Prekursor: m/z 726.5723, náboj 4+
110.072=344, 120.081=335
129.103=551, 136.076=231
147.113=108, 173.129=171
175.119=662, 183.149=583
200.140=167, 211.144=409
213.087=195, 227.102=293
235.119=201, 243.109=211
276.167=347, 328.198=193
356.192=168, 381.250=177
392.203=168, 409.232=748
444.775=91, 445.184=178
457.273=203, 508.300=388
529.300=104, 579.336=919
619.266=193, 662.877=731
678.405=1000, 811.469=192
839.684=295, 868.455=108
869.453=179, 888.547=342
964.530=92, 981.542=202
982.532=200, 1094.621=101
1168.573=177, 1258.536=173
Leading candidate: NNPDHSTYHDFDDDDPEPLVAVPHR as its M+1 isotope (85%)
Calculated mass: 2901.2590 Da; Share of listed intensity explained: 58%; Species: Homo sapiens
Identified fragments:
110.072=344 (imm(H)), 120.081=335 (imm(F))
129.103=551 (?), 136.076=231 (imm(Y))
147.113=108 (?), 173.129=171 (?)
175.119=662 (y1+), 183.149=583 (int PL-CO)
200.140=167 (?), 211.144=409 (int PL)
213.087=195 (int PD), 227.102=293 (int PE)
235.119=201 (int PH), 243.109=211 (?)
276.167=347 (?), 328.198=193 (?)
356.192=168 (?), 381.250=177 (int PLVA)
392.203=168 (y3-NH3+), 409.232=748 (y3+)
444.775=91 (y8++), 445.184=178 (?)
457.273=203 (?), 508.300=388 (y4+)
529.300=104 (?), 579.336=919 (y5+)
619.266=193 (?), 662.877=731 (?)
678.405=1000 (y6+), 811.469=192 (?)
839.684=295 (?), 868.455=108 (?)
869.453=179 (?), 888.547=342 (y8+)
964.530=92 (?), 981.542=202 (?)
982.532=200 (?), 1094.621=101 (?)
1168.573=177 (?), 1258.536=173 (?)

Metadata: The material is from Homo sapiens. For these spectra the fragmentation method was HCD.